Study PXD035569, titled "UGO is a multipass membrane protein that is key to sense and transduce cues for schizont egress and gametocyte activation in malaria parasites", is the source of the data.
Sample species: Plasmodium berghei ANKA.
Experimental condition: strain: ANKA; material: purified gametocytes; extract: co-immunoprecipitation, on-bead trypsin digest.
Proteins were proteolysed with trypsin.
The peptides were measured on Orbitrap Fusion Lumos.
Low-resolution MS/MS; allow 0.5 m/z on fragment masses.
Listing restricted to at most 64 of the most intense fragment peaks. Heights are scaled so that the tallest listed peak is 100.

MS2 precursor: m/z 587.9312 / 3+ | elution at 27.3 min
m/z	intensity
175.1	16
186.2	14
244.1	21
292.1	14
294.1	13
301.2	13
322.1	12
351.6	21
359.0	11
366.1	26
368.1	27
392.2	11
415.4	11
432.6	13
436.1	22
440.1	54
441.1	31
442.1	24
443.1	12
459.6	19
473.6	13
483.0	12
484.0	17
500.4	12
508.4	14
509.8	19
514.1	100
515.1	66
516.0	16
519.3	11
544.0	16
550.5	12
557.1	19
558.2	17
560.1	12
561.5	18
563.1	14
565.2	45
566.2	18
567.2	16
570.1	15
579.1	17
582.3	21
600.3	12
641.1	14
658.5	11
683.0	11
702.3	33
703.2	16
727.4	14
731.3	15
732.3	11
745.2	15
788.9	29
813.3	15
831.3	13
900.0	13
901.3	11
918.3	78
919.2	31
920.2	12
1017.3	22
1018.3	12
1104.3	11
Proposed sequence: (cam)-KDENNSVSEHENFR (70%); else K(cam)DENNSVSEHENFR (15%)
Localization is not certain.
Protein match: Fam-b protein (PBANKA_0500600, A0A509AIH7)
Measured neutral mass: 1760.772 Da
Fragment ions (best match):
175.1	16	y1
186.2	14	?
244.1	21	?
292.1	14	?
294.1	13	?
301.2	13	?
322.1	12	y2
351.6	21	y5++
359.0	11	?
366.1	26	?
368.1	27	?
392.2	11	?
415.4	11	?
432.6	13	?
436.1	22	y3
440.1	54	?
441.1	31	?
442.1	24	?
443.1	12	?
459.6	19	y7++
473.6	13	?
483.0	12	?
484.0	17	?
500.4	12	?
508.4	14	?
509.8	19	?
514.1	100	?
515.1	66	?
516.0	16	?
519.3	11	?
544.0	16	?
550.5	12	?
557.1	19	?
558.2	17	?
560.1	12	?
561.5	18	?
563.1	14	?
565.2	45	y4
566.2	18	y4 iso1
567.2	16	?
570.1	15	?
579.1	17	?
582.3	21	?
600.3	12	?
641.1	14	?
658.5	11	?
683.0	11	?
702.3	33	y5
703.2	16	y5 iso1
727.4	14	?
731.3	15	y12++
732.3	11	?
745.2	15	b6
788.9	29	y13++
813.3	15	y6-H2O
831.3	13	y6
900.0	13	?
901.3	11	?
918.3	78	y7
919.2	31	y7 iso1
920.2	12	?
1017.3	22	y8
1018.3	12	y8 iso1
1104.3	11	?